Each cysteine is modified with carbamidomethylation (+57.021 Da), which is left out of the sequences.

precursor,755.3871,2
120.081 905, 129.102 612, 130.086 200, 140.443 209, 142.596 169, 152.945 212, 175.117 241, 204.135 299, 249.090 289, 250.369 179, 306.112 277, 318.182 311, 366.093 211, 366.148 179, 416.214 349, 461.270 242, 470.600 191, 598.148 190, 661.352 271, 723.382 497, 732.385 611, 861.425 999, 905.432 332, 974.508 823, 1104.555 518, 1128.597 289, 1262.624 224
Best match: IGFAM[+15.9949]IEAAEKEGK (confidence 0.99)
Modified residues: oxidation on M5 | Molecular formula: C66H108N16O22S | Theoretical neutral mass: 1508.7545 Da | Mass error: +3.4 ppm | From protein: Cysteine synthase (BATR1942_18975, A0ABN3ZKM5) | Residues whose order the peaks leave open: I1-F3, A4-M5, A9-E10, K11-E12, G13-K14
Fragment matches: 861.425 [y8] | 120.081 [immonium F] | 974.508 [y9] | 129.102 [y1-H2O] | 732.385 [y7] | 723.382 [p-CH4SO++] | 318.182 [b3] | 204.135 [y2] | 661.352 [y6] | 461.270 [y4] | 130.086 [y1-NH3] | 366.148 [internal FAM[+15.9949]]

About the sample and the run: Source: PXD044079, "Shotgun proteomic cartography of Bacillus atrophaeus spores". Material from Bacillus atrophaeus ATCC 9372 was analysed. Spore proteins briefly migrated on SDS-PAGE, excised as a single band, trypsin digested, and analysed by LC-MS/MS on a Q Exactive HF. Protease used: trypsin. Instrument | Q Exactive HF.